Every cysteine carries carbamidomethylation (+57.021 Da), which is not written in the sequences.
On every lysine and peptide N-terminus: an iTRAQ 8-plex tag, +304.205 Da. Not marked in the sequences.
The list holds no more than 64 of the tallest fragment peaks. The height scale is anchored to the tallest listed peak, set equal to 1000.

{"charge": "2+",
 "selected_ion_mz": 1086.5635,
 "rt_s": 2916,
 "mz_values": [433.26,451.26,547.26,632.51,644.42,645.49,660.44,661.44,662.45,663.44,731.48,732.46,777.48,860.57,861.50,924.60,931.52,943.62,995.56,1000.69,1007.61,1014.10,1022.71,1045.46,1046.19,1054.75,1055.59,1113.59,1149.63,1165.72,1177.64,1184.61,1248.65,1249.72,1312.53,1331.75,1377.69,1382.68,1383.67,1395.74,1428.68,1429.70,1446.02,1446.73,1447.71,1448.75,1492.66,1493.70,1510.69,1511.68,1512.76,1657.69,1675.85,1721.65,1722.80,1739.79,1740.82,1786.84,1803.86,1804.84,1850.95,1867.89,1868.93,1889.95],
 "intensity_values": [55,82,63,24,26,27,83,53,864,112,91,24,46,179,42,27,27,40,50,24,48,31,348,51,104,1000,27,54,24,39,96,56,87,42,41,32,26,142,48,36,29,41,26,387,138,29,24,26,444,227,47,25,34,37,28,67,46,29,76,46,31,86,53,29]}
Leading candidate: QNLAEM(+15.99)GLAM(+15.99)DPNK
Match probability: 99%
Mods: oxidation on M6 and oxidation on M10
Elemental formula: C77[13C]14H154N24[15N]2O30S2
Intensity explained: 48%
Backbone bonds with an ion: 11 of 13
Precursor neutral mass: 2171.112 Da
Peaks accounted for: y3 (662.45) | b11 (1510.69) | b11 isotope (1511.68) | b5 (860.57) | y3 isotope (663.44) | b8 (1177.64) | b4 (731.48) | b9 (1248.65) | b3 (660.44) | y1 (451.26) | y13 (1739.79) | b2 (547.26) | y6 (995.56) | b6 (1007.61) | y4 (777.48) | y13 isotope (1740.82) | b5 isotope (861.50) | b9 isotope (1249.72) | y9 (1312.53) | y8 (1165.72) | b10 (1395.74) | y5 (924.60) | b11-NH3 (1493.70) | b10-H2O (1377.69) | y3-H2O (644.42) | a8 (1149.63) | b11-H2O (1492.66) | a3 (632.51) | b4 isotope (732.46)

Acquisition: Organism: Rattus rattus. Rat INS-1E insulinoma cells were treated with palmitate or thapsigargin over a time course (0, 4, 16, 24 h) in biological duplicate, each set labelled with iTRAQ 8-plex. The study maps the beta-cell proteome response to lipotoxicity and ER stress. Sample conditions: material: INS-1E insulinoma cells; strain: INS-1E. Cleaved with trypsin. Mass spectrometer LTQ Orbitrap Velos, fragmentation CID. Fragment tolerance: 0.5 m/z.